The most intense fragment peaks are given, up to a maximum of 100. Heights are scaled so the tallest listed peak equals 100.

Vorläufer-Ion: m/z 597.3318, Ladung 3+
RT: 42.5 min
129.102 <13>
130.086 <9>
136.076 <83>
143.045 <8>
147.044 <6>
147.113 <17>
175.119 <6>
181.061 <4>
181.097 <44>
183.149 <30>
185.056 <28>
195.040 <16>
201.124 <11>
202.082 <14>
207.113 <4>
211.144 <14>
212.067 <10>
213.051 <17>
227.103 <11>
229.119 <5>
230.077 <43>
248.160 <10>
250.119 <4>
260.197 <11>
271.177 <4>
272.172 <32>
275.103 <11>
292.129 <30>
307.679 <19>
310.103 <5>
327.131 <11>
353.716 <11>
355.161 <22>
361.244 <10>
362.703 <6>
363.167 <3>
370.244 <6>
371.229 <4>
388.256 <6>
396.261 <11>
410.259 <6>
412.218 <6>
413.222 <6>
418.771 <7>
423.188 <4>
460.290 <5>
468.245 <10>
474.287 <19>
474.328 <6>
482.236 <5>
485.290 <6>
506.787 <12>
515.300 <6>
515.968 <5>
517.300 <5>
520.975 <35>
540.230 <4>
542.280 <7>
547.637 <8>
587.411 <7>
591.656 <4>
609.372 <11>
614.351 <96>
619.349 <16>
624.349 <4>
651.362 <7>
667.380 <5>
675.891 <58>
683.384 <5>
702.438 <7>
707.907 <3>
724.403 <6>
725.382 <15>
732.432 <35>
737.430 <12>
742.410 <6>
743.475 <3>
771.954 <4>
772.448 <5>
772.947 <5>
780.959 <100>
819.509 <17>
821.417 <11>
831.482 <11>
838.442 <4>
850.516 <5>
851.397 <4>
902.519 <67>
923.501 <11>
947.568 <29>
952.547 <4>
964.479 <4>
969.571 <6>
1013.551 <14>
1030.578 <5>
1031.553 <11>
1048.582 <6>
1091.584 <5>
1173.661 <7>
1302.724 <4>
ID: DNPLLREPLQPEQIK - confident
Modified residues: none
Formula: C79H132N22O25
Monoisotopic mass: 1788.9734 Da
Protein match: Probable phosphoketolase (slr0453, P74690)
Protein positions: 50-64
Precursor neutral mass: 1788.974 Da
Residues whose order the peaks leave open: D1-N2, R6-E7, P8-L9
Ion assignments:
129.10	y1-H2O+
130.09	y1-NH3+
147.11	y1+
183.15	int(PL-CO)
202.08	a2+
211.14	int(PL)
212.07	b2-H2O+
213.05	b2-NH3+
227.10	int(EP)
230.08	b2+
260.20	y2+
307.68	y5++
310.10	b3-NH3+
327.13	b3+
355.16	int(QPE)
362.70	y6-H2O++
370.24	y3-H2O+
371.23	y3-NH3+
388.26	y3+
423.19	b4-NH3+
468.25	int(EPLQ)
517.30	y4+
520.98	y13+++
591.66	parent-NH3+++
609.37	int(PLLRE)
614.35	y5+
619.35	y10++
667.38	y11-NH3++
675.89	y11++
724.40	y6-H2O+
725.38	y6-NH3+
732.43	y12++
742.41	y6+
771.95	y13-H2O++
772.45	y13-NH3++
772.95	y13-NH3++ iso1
780.96	y13++
821.42	b7-NH3+
838.44	b7+
952.55	y8+
1030.58	b9-H2O+
1031.55	b9-NH3+
1048.58	b9+
Looks chimeric with: YQAEDLLLTK (2+), giving y2+ 248.16, b2+ 292.13, y3+ 361.24, b3+ 363.17, y4+ 474.33, y5+ 587.41, y6+ 702.44, y7+ 831.48, y8+ 902.52

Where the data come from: The sample comes from Synechocystis sp. PCC 6803 substr. GT-I. Bead-beating lysis in 8 M urea/TEAB, DTT/CAA reduction-alkylation, Lys-C then trypsin digestion, C18 Sep-Pak cleanup; nanoLC on 50 cm C18 column, 90 min gradient, Q Exactive HF data-dependent Top 8 acquisition. Recorded for this sample: strain: PCC 6803 substrain GT-I; material: cells; medium: BG-11; setting: turbidostat photobioreactor, artificial day-night light regime, 7% CO2. The digesting enzyme was trypsin. Note that the data were acquired on Q Exactive HF with HCD fragmentation.